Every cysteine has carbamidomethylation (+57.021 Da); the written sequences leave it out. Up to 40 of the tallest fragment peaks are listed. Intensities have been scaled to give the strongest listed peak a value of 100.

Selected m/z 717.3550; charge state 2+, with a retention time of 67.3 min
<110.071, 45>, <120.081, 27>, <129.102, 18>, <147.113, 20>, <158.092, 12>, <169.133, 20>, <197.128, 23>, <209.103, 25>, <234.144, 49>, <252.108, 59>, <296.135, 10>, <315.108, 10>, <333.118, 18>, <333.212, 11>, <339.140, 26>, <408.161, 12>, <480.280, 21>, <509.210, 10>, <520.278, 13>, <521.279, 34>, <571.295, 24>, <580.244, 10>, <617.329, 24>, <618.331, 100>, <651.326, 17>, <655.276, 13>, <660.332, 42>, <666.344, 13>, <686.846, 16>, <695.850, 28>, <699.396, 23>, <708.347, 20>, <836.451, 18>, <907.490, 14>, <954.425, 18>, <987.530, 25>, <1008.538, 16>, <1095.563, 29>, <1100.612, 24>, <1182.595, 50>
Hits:
1. (carb)-AHSSTAGIADFVSK 0.90
Matched intensity: 57%
Bond coverage: 12 of 13
Stretches of unproven order: A9-D10
Explained peaks:
y(1) 147.11
y(2) 234.14
y(3) 333.21
y(4) 480.28
y(6) 666.34
y(8) 836.45
y(9) 907.49
y(10) 1008.54
y(11) 1095.56
y(12) 1182.60
y(13)^2 660.33
b(2) 252.11
b(3) 339.14
b(7) 655.28
b(10) 954.43
y(1)-H2O 129.10
y(13)-H2O^2 651.33
b(4)-H2O 408.16
b(5)-H2O 509.21
b(6)-H2O 580.24
parent-H2O^2 708.35
immonium H 110.07
immonium F 120.08

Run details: Species of origin: Marchantia polymorpha. Sample conditions: run type: fraction series; material: thallus with rhizoids; pooled conditions: Tak-1, Tak-2, Mpfer-1, Mpmri-1; extract: strong cation exchange fractionation; fraction: SCX fraction 6. Proteins were subjected to digestion with trypsin. Precursors were fragmented using HCD; instrument: Q Exactive Plus.